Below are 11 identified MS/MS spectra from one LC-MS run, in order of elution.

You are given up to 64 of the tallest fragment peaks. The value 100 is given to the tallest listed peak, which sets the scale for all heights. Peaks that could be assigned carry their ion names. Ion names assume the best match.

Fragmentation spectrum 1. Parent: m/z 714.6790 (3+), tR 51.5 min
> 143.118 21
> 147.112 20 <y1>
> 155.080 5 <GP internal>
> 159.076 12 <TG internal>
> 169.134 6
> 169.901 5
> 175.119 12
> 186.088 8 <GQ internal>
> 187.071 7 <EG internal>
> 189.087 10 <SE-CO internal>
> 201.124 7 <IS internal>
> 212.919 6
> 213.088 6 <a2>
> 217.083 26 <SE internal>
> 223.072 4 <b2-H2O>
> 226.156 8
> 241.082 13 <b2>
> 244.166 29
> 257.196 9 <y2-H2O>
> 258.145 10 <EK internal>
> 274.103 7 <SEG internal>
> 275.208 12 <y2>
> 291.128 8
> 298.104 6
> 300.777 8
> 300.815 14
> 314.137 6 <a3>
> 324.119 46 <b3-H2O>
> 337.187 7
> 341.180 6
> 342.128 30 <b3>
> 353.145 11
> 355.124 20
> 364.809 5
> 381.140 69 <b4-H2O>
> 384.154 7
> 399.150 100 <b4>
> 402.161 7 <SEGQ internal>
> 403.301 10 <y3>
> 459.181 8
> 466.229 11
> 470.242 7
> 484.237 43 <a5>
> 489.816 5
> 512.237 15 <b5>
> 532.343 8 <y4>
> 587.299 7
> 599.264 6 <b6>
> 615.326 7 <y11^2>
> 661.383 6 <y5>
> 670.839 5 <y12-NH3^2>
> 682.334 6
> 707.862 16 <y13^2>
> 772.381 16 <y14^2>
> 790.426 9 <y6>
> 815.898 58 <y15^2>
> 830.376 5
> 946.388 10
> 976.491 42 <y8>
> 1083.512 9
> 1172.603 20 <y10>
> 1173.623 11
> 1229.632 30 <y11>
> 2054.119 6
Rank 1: [Gln->pyro-Glu]-QETGISEGQGPVGEEEEKKK, probability 99%
Precursor mass error: +1.3 ppm; Cleavages seen: 15 of 19; Measured neutral mass: 2141.015 Da

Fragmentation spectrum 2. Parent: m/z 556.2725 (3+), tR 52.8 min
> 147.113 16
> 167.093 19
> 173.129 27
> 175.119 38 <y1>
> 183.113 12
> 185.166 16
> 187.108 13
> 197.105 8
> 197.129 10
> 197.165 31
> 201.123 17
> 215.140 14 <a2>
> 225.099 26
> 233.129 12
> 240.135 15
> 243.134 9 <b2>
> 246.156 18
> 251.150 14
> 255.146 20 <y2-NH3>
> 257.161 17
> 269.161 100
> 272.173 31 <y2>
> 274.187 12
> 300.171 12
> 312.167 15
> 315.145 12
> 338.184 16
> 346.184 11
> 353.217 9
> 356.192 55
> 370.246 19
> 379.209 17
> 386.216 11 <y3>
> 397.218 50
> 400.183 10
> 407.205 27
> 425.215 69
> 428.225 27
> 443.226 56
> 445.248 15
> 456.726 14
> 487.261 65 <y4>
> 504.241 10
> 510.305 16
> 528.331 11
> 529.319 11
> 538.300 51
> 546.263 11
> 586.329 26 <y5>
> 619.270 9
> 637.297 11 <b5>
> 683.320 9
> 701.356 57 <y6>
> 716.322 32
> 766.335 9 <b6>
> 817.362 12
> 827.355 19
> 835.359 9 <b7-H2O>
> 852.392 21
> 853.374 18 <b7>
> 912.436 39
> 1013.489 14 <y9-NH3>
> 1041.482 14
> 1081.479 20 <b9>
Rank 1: IEEHQESLDVTNPR, probability 99%
Precursor mass error: -0.1 ppm; Cleavages seen: 10 of 13; Measured neutral mass: 1665.796 Da

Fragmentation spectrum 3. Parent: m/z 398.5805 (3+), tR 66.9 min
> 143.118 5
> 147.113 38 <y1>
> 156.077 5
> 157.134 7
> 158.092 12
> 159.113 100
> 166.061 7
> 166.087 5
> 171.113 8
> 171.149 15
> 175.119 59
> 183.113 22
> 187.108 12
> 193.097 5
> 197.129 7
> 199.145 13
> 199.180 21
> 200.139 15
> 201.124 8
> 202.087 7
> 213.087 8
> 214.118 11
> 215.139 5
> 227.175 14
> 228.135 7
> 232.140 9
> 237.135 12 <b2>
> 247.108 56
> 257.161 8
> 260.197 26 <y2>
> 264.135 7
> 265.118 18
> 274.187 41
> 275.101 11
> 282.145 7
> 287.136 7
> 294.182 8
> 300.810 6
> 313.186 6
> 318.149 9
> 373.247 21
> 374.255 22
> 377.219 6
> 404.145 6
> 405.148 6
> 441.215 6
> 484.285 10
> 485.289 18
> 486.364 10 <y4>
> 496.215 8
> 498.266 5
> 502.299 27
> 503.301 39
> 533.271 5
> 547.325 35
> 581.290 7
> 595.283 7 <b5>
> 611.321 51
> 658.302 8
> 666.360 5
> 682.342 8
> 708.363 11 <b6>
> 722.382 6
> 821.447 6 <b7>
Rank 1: VHKDDLILLK, probability 90%
Precursor mass error: +1.4 ppm; Cleavages seen: 6 of 9; Protein: Syntaxin-17 (Stx17, Q9Z158); Measured neutral mass: 1192.720 Da

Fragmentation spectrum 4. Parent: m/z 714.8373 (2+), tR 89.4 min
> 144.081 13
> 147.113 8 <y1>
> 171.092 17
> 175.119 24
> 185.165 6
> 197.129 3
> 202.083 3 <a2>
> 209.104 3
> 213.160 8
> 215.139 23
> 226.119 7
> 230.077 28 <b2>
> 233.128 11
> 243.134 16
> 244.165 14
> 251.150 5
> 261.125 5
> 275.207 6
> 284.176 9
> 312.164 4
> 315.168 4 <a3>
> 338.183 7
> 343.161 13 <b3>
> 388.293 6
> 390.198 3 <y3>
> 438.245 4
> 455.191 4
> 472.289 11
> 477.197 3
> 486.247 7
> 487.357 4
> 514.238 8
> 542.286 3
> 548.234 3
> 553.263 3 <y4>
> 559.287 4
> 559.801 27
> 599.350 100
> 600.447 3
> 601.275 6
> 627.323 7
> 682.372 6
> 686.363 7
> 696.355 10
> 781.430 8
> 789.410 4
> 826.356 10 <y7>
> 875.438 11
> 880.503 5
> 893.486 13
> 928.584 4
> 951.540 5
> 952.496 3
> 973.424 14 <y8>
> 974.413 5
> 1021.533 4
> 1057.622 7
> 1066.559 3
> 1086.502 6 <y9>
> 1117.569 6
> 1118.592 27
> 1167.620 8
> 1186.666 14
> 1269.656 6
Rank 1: DNILFGSEYNEK, probability 90%
Precursor mass error: +2.2 ppm; Cleavages seen: 7 of 11; Measured neutral mass: 1427.660 Da

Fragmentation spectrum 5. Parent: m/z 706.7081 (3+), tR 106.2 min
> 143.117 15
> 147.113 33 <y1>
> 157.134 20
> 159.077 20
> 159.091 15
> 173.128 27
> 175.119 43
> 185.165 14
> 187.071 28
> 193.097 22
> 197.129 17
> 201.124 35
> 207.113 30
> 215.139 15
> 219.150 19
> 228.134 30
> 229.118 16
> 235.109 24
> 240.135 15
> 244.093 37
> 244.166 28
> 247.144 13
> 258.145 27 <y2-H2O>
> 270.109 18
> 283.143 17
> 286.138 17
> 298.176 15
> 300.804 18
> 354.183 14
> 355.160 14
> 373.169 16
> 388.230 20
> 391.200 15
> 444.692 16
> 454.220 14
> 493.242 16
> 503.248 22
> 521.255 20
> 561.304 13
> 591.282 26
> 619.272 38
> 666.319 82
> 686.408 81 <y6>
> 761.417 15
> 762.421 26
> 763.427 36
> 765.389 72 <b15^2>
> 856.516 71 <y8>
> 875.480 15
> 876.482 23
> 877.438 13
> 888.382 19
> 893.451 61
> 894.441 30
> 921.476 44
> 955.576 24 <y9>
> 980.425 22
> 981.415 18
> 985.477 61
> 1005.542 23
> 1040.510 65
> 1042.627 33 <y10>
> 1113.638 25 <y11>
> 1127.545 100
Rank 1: HKGGPM[Oxidation]FYAASVGLPTVLEK, probability 90%
Precursor mass error: +2.1 ppm; Cleavages seen: 7 of 19; Protein: Peroxisomal bifunctional enzyme (Ehhadh, P07896); Measured neutral mass: 2117.102 Da

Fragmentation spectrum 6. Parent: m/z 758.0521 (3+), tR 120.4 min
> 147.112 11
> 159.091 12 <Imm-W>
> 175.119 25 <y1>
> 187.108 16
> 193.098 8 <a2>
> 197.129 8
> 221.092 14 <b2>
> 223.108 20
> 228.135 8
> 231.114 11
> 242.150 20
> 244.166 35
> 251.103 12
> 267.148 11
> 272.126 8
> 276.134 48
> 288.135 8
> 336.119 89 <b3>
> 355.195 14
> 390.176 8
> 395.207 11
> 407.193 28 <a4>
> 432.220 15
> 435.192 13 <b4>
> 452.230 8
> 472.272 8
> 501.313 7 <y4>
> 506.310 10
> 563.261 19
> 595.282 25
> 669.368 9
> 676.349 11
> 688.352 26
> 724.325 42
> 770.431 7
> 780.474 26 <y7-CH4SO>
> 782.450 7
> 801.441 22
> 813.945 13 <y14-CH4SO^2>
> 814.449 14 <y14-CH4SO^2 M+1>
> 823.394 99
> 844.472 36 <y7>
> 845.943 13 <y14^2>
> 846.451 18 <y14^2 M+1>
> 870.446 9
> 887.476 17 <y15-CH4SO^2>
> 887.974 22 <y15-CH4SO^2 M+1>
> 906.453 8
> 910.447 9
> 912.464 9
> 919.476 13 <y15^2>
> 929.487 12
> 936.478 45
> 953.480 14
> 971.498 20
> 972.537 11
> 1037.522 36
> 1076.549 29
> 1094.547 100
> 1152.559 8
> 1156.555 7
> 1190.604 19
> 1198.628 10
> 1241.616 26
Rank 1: YGDVFSLQM[Oxidation]GWKPM[Oxidation]VIVNR, probability 90%
Precursor mass error: +7.2 ppm; Cleavages seen: 7 of 18; Measured neutral mass: 2271.134 Da

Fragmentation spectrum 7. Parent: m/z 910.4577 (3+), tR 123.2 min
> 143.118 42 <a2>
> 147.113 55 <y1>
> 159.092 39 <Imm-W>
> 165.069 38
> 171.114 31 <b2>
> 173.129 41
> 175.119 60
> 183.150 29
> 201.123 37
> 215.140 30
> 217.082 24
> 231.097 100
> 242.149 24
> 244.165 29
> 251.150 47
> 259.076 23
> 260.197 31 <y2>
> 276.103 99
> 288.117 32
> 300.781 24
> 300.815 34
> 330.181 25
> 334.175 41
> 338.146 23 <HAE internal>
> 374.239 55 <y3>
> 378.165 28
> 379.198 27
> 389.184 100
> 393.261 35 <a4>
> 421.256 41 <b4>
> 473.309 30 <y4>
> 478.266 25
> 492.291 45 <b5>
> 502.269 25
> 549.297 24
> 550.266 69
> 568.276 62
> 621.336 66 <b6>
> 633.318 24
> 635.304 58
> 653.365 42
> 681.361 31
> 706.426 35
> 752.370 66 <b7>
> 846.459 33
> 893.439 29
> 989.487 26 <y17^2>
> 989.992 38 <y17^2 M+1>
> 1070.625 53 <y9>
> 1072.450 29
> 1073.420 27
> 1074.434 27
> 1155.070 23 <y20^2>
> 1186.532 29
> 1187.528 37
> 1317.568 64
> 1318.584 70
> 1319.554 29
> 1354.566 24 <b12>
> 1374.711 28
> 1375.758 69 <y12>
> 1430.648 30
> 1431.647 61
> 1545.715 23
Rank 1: GILHAEMPC[Carbamidomethyl]SEEPAHGLQLWVNLK, probability 90%
Precursor mass error: +1.7 ppm; Cleavages seen: 11 of 23; Protein: Pirin (Pir, Q5M827); Measured neutral mass: 2728.351 Da

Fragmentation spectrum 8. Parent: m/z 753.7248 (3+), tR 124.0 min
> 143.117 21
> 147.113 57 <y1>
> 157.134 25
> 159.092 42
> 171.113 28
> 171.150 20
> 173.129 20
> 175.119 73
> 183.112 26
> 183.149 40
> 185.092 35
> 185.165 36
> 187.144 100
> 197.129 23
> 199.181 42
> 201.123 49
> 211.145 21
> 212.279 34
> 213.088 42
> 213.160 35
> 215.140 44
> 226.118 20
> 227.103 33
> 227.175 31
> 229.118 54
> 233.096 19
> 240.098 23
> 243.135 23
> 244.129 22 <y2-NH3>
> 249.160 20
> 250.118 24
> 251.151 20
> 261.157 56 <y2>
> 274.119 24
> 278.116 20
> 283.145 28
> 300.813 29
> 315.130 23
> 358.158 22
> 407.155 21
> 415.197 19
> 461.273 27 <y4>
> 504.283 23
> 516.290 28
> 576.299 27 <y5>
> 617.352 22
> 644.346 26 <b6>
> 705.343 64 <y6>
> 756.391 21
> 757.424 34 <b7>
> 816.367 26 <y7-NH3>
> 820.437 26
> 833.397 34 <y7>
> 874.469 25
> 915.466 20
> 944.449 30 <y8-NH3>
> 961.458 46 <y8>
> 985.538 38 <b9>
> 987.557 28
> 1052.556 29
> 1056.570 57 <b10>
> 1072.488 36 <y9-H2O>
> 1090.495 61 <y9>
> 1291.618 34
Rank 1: KTPM[Oxidation]GIILDALEQQEDSINK, probability 99%
Precursor mass error: +2.7 ppm; Cleavages seen: 12 of 19; Protein: PRA1 family protein 3 (Arl6ip5, Q9ES40); Measured neutral mass: 2258.153 Da

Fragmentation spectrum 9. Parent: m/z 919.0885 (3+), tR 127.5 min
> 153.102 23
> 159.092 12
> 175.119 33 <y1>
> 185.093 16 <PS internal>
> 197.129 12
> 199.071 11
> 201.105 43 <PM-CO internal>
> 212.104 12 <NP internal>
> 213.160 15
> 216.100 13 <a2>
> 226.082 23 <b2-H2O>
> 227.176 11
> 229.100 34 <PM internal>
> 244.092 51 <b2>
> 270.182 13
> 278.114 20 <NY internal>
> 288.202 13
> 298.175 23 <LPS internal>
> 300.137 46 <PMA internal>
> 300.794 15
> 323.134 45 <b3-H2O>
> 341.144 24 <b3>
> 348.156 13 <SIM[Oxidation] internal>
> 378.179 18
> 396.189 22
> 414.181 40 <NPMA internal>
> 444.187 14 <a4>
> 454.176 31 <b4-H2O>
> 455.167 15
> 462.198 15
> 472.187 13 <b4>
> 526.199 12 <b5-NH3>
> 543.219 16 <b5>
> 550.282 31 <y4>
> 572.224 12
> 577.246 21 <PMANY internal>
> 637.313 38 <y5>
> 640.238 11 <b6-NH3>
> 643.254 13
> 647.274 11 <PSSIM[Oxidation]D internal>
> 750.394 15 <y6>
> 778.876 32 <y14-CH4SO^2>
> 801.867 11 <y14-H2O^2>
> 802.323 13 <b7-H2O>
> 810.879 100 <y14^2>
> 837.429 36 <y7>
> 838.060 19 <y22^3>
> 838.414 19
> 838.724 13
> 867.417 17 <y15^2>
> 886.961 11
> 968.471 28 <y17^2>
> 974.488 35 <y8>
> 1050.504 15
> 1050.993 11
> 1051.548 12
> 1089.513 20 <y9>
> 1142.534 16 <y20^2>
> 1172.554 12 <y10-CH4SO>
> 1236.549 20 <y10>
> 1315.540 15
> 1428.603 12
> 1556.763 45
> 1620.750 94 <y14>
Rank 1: ENPMANYTTLPSSIM[Oxidation]DHSISPFMR, probability 99%
Precursor mass error: -0.5 ppm; Cleavages seen: 15 of 23; Measured neutral mass: 2754.244 Da

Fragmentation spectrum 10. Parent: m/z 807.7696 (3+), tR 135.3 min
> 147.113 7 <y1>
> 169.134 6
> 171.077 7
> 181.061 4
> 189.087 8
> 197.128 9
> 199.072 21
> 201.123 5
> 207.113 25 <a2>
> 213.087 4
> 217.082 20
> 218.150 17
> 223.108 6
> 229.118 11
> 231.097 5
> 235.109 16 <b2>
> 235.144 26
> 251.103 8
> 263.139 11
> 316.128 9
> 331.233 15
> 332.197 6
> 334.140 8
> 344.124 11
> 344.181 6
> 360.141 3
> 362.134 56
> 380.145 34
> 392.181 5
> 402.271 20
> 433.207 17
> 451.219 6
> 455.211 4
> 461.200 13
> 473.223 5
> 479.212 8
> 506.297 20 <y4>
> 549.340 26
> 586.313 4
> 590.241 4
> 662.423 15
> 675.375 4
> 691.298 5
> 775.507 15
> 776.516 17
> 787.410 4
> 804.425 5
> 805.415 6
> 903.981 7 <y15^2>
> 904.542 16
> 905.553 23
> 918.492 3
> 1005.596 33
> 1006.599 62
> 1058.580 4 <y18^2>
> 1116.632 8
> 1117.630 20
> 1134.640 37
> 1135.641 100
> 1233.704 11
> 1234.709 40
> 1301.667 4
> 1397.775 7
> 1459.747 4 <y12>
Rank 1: SFAPVLPHLAEEVFQHIPYVK, probability 90%
Precursor mass error: -0.9 ppm; Cleavages seen: 6 of 20; Protein: Isoleucine--tRNA ligase, mitochondrial (Iars2, A0A0G2K261); Measured neutral mass: 2420.287 Da

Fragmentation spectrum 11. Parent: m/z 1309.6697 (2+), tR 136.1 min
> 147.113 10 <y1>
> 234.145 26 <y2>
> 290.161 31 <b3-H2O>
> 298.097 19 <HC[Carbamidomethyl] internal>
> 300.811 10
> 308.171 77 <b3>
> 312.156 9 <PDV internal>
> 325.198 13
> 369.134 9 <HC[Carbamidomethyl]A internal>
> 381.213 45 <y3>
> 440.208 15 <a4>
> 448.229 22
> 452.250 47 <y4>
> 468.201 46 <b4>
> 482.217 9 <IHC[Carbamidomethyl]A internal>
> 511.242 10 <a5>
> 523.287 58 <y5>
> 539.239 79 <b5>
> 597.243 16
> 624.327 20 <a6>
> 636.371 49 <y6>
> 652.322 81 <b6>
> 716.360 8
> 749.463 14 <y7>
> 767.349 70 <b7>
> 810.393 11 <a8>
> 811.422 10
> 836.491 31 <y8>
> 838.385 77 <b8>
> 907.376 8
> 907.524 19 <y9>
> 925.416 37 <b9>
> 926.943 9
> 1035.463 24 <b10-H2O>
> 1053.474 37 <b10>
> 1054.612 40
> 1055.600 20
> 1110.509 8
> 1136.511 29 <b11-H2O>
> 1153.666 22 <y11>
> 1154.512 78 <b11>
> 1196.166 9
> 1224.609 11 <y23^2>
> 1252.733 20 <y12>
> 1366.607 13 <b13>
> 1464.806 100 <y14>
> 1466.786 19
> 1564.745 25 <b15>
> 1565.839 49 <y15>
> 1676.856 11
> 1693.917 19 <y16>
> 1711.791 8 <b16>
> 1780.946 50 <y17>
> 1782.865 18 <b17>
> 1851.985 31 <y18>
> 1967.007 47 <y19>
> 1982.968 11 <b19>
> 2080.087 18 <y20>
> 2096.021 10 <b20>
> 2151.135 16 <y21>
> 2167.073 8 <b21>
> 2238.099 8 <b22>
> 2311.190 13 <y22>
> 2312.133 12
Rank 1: GIHC[Carbamidomethyl]AIDASQTPDVVFASILAAFSK, probability 99%
Precursor mass error: +1.5 ppm; Cleavages seen: 22 of 24; Protein: Adenylate kinase 2, mitochondrial (Ak2, P29410); Measured neutral mass: 2617.325 Da

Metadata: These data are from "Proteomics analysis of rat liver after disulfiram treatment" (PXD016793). Organism of origin: Rattus norvegicus. Experimental condition: strain: Sprague-Dawley; material: liver; treatment: disulfiram; dose: 100 mg/kg body weight; medium: standard diet; time: 12 weeks. Protein cleavage by trypsin. Precursors were fragmented using HCD; instrument: Q Exactive.